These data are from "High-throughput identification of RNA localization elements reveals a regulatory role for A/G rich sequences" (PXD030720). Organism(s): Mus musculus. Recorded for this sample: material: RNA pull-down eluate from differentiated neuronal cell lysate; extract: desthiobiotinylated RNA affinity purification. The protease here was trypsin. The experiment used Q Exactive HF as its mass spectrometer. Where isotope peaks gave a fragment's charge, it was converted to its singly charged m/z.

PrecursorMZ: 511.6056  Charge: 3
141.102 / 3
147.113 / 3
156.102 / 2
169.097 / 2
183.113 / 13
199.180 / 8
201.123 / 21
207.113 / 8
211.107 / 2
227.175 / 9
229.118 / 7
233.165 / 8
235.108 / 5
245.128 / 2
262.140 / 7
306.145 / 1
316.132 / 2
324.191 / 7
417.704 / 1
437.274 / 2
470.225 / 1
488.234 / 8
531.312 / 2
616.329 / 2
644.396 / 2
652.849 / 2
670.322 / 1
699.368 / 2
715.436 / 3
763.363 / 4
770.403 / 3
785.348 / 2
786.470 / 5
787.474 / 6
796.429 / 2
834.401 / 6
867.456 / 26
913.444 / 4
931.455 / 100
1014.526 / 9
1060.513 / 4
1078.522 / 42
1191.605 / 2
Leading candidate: EVLLFPAM[Oxidation]KPEDK
Reliability: high
Competing matches: none found
PTMs: oxidation on M8
Molecular formula: C70H113N15O21S
Theoretical neutral mass: 1531.7956 Da
Mass error: -0.4 ppm
Share of listed intensity explained: 83%
Bonds covered: 10 of 12
Protein: Lysine--tRNA ligase (Kars1, Q99MN1)
Residues: 564-576
Annotation:
141.102: PA-CO internal
147.113: y1
169.097: PA internal
199.180: LL-CO internal
201.123: a2
211.107: b2-H2O
227.175: LL internal
229.118: b2
245.128: FP internal
262.140: y2
316.132: PAM[Oxidation] internal
324.191: b3-H2O
417.704: y7++
437.274: b4-H2O
470.225: y4-H2O
488.234: y4
616.329: y5
652.849: y11++
670.322: PAM[Oxidation]KPE internal
699.368: y6-CH4SO
763.363: y6
770.403: y7-CH4SO
834.401: y7
867.456: y8-CH4SO
913.444: y8-H2O
931.455: y8
1014.526: y9-CH4SO
1060.513: y9-H2O
1078.522: y9
1191.605: y10